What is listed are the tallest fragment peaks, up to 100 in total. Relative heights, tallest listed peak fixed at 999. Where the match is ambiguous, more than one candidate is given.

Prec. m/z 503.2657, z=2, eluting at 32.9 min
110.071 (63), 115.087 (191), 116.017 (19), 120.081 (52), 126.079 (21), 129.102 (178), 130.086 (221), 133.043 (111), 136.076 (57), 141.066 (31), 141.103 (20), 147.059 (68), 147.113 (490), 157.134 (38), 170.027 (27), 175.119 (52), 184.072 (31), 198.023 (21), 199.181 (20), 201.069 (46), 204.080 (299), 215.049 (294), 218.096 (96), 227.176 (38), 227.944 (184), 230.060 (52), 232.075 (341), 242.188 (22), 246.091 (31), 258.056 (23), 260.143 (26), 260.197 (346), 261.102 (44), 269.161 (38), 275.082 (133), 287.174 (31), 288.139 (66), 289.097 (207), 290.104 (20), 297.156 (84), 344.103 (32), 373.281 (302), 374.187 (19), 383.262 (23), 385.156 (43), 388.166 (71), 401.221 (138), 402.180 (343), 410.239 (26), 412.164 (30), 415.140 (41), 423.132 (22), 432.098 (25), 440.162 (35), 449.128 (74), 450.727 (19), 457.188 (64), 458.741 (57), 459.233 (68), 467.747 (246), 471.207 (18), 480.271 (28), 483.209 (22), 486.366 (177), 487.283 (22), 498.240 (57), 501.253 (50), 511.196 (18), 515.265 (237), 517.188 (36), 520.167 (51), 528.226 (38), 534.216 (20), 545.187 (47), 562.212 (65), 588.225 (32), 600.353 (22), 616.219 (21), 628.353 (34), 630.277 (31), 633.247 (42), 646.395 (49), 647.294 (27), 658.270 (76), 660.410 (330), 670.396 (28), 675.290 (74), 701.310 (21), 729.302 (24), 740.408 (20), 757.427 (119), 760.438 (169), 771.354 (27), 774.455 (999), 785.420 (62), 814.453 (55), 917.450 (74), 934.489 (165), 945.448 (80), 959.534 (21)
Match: AC(+57.02)NC(+71.04)LLLK, very likely, 90%
PTMs: carbamidomethylation on C2 and propionamide on C4; Elemental formula: C42H76N12O12S2; Calculated mass: 1004.5147 Da; Cleavages seen: 7 of 7; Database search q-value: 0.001
Matched peaks: 774.455 y6, 147.113 y1, 260.197 y2, 402.180 int NC(+71.04)L, 232.075 b2, 660.410 y5, 373.281 y3, 204.080 a2, 467.747 y7 2+, 515.265 int NC(+71.04)LL, 130.086 y1-NH3, 289.097 int NC(+71.04), 129.102 y1-H2O, 486.366 y4, 934.489 y7, 401.221 int C(+71.04)LL, 275.082 int C(+57.02)N, 757.427 y6-NH3, 133.043 immonium C(cam), 449.128 int C(+57.02)NC(+71.04), 459.233 y7-NH3 2+, 288.139 int C(+71.04)L, 562.212 int C(+57.02)NC(+71.04)L, 520.167 b4, 261.102 int NC(+71.04)-CO, 633.247 b5, 227.176 int LL, 260.143 int C(+71.04)L-CO, 729.302 b6-NH3, 242.188 y2-H2O, 616.219 b5-NH3, 199.181 int LL-CO

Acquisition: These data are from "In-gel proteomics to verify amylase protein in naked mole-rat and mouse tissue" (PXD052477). Organisms in this study: Mus musculus and Heterocephalus glaber. Experimental condition: extract: in-gel tryptic digest. Proteolysis: trypsin. Spectra from Orbitrap Exploris 480, fragmentation method HCD.